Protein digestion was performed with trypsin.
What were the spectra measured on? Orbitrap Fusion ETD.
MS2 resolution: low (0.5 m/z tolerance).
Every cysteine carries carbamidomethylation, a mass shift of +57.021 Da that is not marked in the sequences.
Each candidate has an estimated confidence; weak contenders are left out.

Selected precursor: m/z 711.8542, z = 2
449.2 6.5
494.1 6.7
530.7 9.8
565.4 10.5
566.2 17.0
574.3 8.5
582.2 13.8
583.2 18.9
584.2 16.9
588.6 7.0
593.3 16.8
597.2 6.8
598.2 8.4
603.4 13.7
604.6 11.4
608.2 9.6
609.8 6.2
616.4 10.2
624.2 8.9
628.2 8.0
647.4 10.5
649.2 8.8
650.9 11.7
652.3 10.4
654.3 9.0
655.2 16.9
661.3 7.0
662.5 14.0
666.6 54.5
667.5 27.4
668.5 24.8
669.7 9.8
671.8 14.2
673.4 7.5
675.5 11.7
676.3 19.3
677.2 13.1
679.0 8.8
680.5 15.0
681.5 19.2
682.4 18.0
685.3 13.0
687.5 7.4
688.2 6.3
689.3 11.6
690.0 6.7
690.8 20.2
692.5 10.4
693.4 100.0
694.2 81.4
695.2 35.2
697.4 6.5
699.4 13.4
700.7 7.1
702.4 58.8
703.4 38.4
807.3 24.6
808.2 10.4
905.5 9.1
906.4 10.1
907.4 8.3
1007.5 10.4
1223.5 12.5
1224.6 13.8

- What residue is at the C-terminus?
  R (arginine).

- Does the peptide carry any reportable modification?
  No, nothing to report.

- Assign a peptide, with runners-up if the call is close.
  - AKSETVLTCSNGR - 99%

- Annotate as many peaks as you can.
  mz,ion
593.3,y5
598.2,b6-H2O
616.4,b6
676.3,y6-H2O or y12++
694.2,y6
695.2,y6 13C
702.4,prec-H2O++
807.3,y7
808.2,y7 13C
906.4,y8
1007.5,y9
1223.5,y11

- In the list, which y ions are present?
  y5, y6, y7, y8, y9 and y11.

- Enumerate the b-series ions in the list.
  b6.

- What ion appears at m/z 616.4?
  The peak at m/z 616.4 is the ion b6, which here means the first 6 residues (AKSETV), charge 1+.

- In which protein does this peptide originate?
  Integrin alpha-3 (Itga3, Q62470), residues 898 to 910.